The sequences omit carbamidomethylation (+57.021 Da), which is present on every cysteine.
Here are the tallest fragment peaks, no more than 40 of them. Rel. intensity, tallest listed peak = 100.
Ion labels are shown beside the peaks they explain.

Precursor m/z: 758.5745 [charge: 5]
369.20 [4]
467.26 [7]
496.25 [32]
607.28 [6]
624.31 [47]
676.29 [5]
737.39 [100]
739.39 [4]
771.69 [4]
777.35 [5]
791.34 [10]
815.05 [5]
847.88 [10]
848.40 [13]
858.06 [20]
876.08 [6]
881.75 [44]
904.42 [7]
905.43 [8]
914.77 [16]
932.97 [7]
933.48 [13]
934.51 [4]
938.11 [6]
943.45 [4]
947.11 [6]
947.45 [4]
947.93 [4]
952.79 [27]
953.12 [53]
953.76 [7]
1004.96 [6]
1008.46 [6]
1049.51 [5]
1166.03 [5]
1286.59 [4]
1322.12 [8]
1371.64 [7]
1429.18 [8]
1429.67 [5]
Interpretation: not identified
Measured neutral mass: 3787.836 Da

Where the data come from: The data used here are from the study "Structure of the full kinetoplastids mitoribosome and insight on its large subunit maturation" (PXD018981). Species listed for the study: Leishmania tarentolae and Trypanosoma cruzi cruzi. MS instrument: Q Exactive.